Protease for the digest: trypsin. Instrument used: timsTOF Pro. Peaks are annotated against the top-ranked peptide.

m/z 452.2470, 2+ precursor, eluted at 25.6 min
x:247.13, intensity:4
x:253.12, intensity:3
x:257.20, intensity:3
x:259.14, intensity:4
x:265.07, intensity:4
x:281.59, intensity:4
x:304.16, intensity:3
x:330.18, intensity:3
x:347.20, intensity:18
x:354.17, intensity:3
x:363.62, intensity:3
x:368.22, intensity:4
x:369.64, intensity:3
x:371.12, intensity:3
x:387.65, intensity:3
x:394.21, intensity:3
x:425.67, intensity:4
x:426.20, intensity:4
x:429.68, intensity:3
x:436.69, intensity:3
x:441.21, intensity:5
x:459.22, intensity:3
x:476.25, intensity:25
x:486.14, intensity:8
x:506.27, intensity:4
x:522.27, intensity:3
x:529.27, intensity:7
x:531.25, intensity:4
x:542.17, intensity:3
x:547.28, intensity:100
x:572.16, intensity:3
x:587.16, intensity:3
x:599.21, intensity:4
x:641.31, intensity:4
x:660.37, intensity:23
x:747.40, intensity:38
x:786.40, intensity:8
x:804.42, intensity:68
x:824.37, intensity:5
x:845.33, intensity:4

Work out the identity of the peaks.
347.20 y3 +ATR
476.25 y4 +E
547.28 y5 +A
660.37 y6 +I
747.40 y7 +S
804.42 y8 +G
259.14 y2-NH3
330.18 y3-NH3
459.22 y4-NH3
529.27 y5-H2O
786.40 y8-H2O
394.21 y8-NH3^2

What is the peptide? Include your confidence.
1) VGSIAEATR (0.99)

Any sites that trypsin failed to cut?
No.

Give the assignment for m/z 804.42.
The signal at m/z 804.42 corresponds to y8, namely the last 8 residues (GSIAEATR), charge 1+.